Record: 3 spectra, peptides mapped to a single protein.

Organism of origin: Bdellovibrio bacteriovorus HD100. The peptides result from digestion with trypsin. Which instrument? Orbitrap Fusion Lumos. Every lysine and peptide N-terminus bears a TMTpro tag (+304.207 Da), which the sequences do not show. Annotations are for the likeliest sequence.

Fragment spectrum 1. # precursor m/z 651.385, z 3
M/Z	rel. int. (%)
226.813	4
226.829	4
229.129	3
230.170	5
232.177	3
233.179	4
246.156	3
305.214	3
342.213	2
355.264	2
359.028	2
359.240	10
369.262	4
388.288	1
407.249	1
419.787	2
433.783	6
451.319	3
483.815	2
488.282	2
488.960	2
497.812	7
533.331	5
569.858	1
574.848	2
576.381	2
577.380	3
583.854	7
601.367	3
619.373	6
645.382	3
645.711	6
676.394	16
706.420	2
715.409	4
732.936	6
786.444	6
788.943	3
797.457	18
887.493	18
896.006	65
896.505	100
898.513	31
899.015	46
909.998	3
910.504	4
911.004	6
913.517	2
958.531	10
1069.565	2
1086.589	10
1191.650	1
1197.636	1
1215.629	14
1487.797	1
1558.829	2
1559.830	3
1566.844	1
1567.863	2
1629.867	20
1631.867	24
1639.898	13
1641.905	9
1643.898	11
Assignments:
ion	m/z
y2-NH3+	229.129
y2+	246.156
cleaved tag	305.214
y3-NH3+	342.213
y3+	359.240
b1++	369.262
b2++	433.783
y4+	488.282
b3++	497.812
b4++	533.331
b5-H2O++	574.848
b5++	583.854
y5+	601.367
b6++	619.373
parent-H2O+++	645.382
parent-NH3+++	645.711
b7++	676.394
y6+	715.409
b8++	732.936
y7+	786.444
b9-NH3++	788.943
b9++	797.457
y8+	887.493
y9+	958.531
y10-NH3+	1069.565
y10+	1086.589
y11+	1215.629
Candidate peptides:
- KEQATANLEIAR: confident

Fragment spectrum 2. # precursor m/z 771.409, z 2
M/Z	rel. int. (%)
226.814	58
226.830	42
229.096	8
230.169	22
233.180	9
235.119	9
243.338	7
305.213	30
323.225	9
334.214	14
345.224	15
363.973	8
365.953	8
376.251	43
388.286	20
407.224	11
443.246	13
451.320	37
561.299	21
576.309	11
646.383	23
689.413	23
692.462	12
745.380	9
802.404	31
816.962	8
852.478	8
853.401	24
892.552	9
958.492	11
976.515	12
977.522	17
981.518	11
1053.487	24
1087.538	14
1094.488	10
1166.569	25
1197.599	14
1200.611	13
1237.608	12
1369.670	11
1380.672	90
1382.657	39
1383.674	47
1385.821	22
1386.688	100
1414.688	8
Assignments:
ion	m/z
cleaved tag	305.213
y3+	345.224
b1+	376.251
y5+	561.299
b4+	689.413
b5+	852.478
y7+	853.401
b6+	981.518
y9+	1053.487
y10+	1166.569
b8+	1197.599
Candidate peptides:
- AIAEYESEVAR: confident

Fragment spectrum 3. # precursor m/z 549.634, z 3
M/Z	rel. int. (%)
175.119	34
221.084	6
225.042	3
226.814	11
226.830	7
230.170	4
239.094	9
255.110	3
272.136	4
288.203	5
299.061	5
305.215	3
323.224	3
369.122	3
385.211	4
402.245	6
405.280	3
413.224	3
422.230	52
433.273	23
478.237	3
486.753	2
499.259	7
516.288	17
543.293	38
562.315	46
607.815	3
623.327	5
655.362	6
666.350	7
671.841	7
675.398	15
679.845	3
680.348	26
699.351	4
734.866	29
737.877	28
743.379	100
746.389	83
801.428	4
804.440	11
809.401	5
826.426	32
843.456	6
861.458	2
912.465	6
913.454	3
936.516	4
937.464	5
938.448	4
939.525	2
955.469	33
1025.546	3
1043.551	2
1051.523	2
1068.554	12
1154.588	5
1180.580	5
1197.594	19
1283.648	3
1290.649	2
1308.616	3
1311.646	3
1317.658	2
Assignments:
ion	m/z
y1+	175.119
y2+	288.203
cleaved tag	305.215
y3+	402.245
a1+	405.280
y7++	422.230
b1+	433.273
y8-NH3++	478.237
y8++	486.753
y4-NH3+	499.259
y4+	516.288
y9++	543.293
b2+	562.315
y10++	607.815
b8++	623.327
y5-NH3+	655.362
b9-NH3++	671.841
b3+	675.398
b9++	680.348
b4+	804.440
y7-NH3+	826.426
y7+	843.456
b5+	861.458
y8-NH3+	955.469
y9-NH3+	1068.554
y10-NH3+	1197.594
Candidate peptides:
- QELEGNRNNLR: confident

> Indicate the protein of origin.
Uncharacterized protein (Bd2697, Q6MJS2).

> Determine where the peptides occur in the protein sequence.
QELEGNRNNLR (300-310), KEQATANLEIAR (311-322), AIAEYESEVAR (326-336).

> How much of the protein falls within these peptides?
The peptides include 34 of the 407 residues of the protein (8%).